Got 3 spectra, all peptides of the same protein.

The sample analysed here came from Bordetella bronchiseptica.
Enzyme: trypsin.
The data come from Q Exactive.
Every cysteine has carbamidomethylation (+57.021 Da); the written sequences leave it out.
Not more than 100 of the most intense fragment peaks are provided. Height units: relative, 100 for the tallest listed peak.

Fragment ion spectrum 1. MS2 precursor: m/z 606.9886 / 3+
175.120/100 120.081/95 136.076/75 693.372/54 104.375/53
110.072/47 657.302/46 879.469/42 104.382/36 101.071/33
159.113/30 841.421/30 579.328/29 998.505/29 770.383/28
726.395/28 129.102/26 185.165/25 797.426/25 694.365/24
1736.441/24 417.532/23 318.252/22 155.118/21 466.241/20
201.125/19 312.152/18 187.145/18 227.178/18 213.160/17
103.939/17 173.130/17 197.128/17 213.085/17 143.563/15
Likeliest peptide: LAHDGYLAVSVNLYQR
ID confidence: firm, 99%
Other candidates: none
Assignments: immonium Q at 101.071; immonium H at 110.072; immonium Y at 136.076; y1 at 175.120; y3 at 466.241; y4 at 579.328; b6 at 657.302; y5 at 693.372; b7 at 770.383; b8 at 841.421; y7 at 879.469

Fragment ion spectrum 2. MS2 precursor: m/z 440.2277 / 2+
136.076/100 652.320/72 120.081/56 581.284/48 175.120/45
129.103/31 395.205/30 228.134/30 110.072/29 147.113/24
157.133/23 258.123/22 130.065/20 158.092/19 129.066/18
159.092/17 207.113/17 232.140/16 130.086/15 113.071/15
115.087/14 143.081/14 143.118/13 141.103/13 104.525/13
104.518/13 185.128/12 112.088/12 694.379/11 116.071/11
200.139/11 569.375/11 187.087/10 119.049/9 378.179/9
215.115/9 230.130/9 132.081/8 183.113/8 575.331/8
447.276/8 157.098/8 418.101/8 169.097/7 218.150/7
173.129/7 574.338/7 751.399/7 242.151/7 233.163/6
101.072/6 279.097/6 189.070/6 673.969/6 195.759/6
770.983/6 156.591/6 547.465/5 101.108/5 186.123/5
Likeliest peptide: AGVAWYGR
ID confidence: firm, 99%
Other candidates: none
Assignments: a2 at 101.072; immonium R-NH3 at 112.088; b2 at 129.066; int. GV-CO at 129.103; immonium Y at 136.076; int. GV at 157.098; y1-NH3 at 158.092; immonium W at 159.092; y1 at 175.120; a3 at 200.139; y2-NH3 at 215.115; b3 at 228.134; int. AW-CO at 230.130; y2 at 232.140; int. AW at 258.123; y3-NH3 at 378.179; y3 at 395.205; y4 at 581.284; y5 at 652.320; y6 at 751.399

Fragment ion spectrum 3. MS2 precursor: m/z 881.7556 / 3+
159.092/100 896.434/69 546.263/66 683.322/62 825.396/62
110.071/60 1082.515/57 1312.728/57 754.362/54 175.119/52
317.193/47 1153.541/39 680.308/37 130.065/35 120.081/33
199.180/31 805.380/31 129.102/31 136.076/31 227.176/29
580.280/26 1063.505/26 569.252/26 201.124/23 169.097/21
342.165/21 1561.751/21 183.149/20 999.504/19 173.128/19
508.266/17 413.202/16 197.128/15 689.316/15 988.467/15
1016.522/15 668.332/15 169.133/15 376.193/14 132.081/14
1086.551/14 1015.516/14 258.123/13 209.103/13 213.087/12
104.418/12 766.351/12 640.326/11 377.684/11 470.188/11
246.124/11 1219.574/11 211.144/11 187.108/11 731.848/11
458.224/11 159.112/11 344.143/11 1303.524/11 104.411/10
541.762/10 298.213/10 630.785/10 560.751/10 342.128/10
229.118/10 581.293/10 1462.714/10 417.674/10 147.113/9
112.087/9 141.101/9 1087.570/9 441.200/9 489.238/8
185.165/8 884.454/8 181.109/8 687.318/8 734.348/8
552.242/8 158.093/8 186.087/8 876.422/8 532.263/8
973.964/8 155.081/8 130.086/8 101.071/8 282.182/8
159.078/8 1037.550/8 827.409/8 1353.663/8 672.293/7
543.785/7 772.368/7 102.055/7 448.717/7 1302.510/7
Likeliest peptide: VPDEQVHADLDASLAWAAAHGGDAAR
ID confidence: firm, 99%
Other candidates: none
Assignments: immonium Q at 101.071; immonium E at 102.055; immonium H at 110.071; immonium R-NH3 at 112.087; y1-NH3 at 158.093; int. AS at 159.078; immonium W at 159.092; a2 at 169.133; int. SL-CO at 173.128; y1 at 175.119; int. HA-CO at 181.109; b2 at 197.128; int. SL at 201.124; int. HA at 209.103; int. PD at 213.087; int. DL at 229.118; int. AW at 258.123; y3 at 317.193; int. PDE at 342.128; y7++ at 342.165; int. DLD at 344.143; y8++ at 377.684; y9++ at 413.202; b4 at 441.200; y10++ at 448.717; int. PDEQ at 470.188; y5 at 489.238; y11++ at 541.762; y6 at 546.263; b5 at 569.252; a6 at 640.326; b6 at 668.332; b13-H2O++ at 680.308; y7 at 683.322; b13++ at 689.316; y8 at 754.362; b15-H2O++ at 772.368; b7 at 805.380; y9 at 825.396; b8 at 876.422; y10 at 896.434; y20++ at 988.467; y11 at 1082.515; y12 at 1153.541; b11 at 1219.574; y14 at 1353.663; b15 at 1561.751

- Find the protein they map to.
  Dienelactone hydrolase family protein (L490_3069, A0ABR4RBQ3).

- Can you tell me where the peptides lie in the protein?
  LAHDGYLAVSVNLYQR (72-87), VPDEQVHADLDASLAWAAAHGGDAAR (108-133), AGVAWYGR (158-165).

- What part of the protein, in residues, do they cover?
  50 of 262 residues covered (19%).